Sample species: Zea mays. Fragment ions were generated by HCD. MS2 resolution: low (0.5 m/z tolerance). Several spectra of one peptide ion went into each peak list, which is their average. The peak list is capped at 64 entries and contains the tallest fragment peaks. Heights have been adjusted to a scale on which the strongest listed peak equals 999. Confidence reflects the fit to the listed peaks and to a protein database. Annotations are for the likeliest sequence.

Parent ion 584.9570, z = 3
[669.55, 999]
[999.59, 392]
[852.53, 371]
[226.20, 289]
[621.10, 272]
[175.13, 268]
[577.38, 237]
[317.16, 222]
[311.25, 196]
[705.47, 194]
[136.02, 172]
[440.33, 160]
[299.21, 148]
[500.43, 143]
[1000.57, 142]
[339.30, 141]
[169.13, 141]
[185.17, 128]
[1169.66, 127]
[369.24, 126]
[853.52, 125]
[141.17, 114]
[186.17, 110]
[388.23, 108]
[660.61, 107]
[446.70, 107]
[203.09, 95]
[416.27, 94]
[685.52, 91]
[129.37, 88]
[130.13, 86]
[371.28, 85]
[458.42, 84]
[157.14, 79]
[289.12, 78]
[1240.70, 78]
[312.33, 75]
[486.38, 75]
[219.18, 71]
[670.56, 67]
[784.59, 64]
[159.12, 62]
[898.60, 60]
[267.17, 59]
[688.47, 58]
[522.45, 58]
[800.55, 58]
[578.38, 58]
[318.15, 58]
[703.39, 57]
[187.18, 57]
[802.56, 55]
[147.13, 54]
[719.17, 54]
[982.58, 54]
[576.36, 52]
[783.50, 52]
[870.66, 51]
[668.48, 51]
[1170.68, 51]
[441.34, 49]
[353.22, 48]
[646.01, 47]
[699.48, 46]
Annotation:
369.24,y3 +GHR
440.33,y4 +A
577.38,y5 +H
705.47,y6 +Q
353.22,y6++
852.53,y7 +F
999.59,y8 +F
500.43,y8++
1169.66,y10 +GL
1240.70,y11 +A
621.10,y11++
669.55,y12++ +P
446.70,y12+++
719.17,y13++ +V
203.09,b2 +N[Deamidated]S
317.16,b3 +N
416.27,b4 +V
688.47,y6-NH3
982.58,y8-NH3
299.21,b3-H2O
388.23,a4
175.13,y1 or a2
185.17,b2-H2O or y3++
441.34,y4 isotope
578.38,y5 isotope
853.52,y7 isotope
1000.57,y8 isotope
1170.68,y10 isotope
Putative IDs:
#1 N[Deamidated]SNVPAGLFFQHAGHR, 95%
#2 NSN[Deamidated]VPAGLFFQHAGHR, 5%
Molecular formula: C78H113N25O22 | Matched intensity: 61%